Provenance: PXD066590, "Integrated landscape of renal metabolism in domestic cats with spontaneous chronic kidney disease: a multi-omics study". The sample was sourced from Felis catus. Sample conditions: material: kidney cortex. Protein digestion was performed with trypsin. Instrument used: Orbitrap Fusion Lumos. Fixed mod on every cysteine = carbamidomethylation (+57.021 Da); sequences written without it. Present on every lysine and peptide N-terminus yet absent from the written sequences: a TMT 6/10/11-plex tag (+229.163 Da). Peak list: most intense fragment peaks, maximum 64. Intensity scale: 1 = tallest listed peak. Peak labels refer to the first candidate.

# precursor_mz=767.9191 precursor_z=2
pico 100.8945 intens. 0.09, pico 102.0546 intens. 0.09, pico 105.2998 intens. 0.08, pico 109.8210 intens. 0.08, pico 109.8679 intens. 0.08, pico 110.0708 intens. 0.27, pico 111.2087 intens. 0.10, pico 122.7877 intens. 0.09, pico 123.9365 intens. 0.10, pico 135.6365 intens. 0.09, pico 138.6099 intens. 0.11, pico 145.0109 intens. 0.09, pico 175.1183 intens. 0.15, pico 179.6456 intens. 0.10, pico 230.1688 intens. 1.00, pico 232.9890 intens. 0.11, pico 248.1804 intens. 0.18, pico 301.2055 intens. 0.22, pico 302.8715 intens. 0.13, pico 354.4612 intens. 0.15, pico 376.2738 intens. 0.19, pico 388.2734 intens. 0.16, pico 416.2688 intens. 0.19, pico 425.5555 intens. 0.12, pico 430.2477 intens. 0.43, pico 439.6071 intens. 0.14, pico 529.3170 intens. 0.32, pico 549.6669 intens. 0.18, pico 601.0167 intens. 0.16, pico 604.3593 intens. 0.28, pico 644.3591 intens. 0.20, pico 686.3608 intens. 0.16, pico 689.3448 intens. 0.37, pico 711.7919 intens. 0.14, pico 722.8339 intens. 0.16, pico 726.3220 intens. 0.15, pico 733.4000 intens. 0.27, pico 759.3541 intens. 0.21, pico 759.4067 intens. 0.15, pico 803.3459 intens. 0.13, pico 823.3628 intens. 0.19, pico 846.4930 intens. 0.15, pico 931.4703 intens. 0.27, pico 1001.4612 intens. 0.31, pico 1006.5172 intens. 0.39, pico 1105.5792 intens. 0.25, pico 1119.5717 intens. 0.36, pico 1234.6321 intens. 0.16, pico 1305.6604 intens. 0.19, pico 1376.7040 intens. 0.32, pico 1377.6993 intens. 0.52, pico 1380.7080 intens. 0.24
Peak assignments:
376.2738,y1
604.3593,y3
733.4000,y4
1006.5172,y6
1105.5792,y7
1234.6321,y8
301.2055,b1
430.2477,b2
529.3170,b3
689.3448,b4
931.4703,b6
759.4067,precursor-NH3++
102.0546,Imm-E
230.1688,tag ion
What it could be: {"AEVCIENNK": "very high"}
Modified residues: only the fixed ones | Calculated monoisotopic mass: 1533.8227 Da | From protein: Calponin-homology (CH) domain-containing protein (FLNB, A0ABI7YC43) | Neutral mass: 1533.824 Da | Order not fixed by the main ion series: none